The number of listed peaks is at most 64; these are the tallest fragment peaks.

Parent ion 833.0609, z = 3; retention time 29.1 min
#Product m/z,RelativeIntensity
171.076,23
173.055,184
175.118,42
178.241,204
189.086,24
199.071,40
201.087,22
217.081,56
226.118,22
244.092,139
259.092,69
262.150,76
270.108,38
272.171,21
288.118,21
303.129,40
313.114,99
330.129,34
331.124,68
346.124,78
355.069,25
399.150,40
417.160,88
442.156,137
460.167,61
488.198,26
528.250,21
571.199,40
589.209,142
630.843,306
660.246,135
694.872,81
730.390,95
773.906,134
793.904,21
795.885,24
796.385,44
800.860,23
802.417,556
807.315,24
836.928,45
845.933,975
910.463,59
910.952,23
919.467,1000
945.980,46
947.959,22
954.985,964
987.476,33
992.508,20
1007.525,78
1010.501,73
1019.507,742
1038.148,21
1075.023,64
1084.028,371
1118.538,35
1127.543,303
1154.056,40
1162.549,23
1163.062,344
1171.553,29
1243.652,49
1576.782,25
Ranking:
1. (+43.01)-EASEEAFSGSAQPRPPSVVHESR, 90%
Modifications: carbamylation on the N-terminus; Formula: C104H161N33O39; Share of listed intensity explained: 92%; Cleavages seen: 16 of 22; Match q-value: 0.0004; Source protein: 2-oxoglutarate dehydrogenase-like, mitochondrial (OGDHL, Q9ULD0); Protein positions: 76-98; Species: Homo sapiens
Peak labels:
173.055: b1+
175.118: y1+
189.086: internal-SE-CO
199.071: internal-SE-H2O
201.087: internal-EA
217.081: internal-SE
226.118: internal-QP
244.092: b2+
259.092: internal-EE
262.150: y2+
270.108: internal-ASE-H2O
288.118: internal-ASE
303.129: a3+
313.114: b3-H2O+
330.129: internal-EEA
331.124: b3+
346.124: internal-SEE
417.160: internal-ASEE
442.156: b4-H2O+
460.167: b4+
528.250: y4+
571.199: b5-H2O+
589.209: b5+
630.843: y11++
660.246: b6+
694.872: y12++
730.390: y13++
773.906: y14++
793.904: y15-NH3++
802.417: y15++
807.315: b7+
836.928: y16-H2O++
845.933: y16++
910.952: y17-NH3++
919.467: y17++
945.980: y18-H2O++
954.985: y18++
1007.525: y9+
1010.501: y19-H2O++
1019.507: y19++
1075.023: y20-H2O++
1084.028: y20++
1127.543: y21++
1154.056: y22-H2O++
1163.062: y22++
1243.652: y11-NH3+

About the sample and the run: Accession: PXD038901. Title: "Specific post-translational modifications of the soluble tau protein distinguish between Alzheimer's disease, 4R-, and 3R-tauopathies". The sample comes from Homo sapiens. Recorded for this sample: material: post mortem brain cortex. The protease used was trypsin. Acquisition details: instrument Orbitrap Fusion Lumos, fragmentation HCD.